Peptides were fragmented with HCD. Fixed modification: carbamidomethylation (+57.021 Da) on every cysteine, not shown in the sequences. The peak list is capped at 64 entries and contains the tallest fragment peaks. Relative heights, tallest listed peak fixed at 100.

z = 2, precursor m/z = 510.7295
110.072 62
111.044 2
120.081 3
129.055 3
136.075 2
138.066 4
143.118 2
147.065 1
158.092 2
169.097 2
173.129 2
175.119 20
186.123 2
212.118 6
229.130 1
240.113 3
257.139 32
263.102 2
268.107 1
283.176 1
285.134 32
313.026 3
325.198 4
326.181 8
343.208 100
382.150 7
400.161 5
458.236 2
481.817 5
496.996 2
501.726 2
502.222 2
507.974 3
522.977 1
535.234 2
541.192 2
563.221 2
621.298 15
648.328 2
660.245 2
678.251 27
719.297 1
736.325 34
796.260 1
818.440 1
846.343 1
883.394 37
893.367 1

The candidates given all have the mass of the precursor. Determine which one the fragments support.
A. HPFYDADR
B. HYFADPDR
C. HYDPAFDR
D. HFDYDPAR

D, that is, HFDYDPAR. b and y ions with a match: 3 for A, 4 for B, 3 for C and 11 for D.

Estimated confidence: 99%
Fragment annotation: 175.119 [y1], 343.208 [y3], 458.236 [y4], 621.298 [y5], 736.325 [y6], 883.394 [y7], 285.134 [b2], 400.161 [b3], 563.221 [b4], 678.251 [b5], 846.343 [b7], 158.092 [y1-NH3], 229.130 [y2-NH3], 325.198 [y3-H2O], 326.181 [y3-NH3], 719.297 [y6-NH3], 382.150 [b3-H2O], 660.245 [b5-H2O], 257.139 [a2], 501.726 [precursor-H2O²⁺], 169.097 [internal-PA], 263.102 [internal-FD], 541.192 [internal-FDYD], 110.072 [immonium H], 120.081 [immonium F], 136.075 [immonium Y], 502.222 [precursor-H2O²⁺ isotope]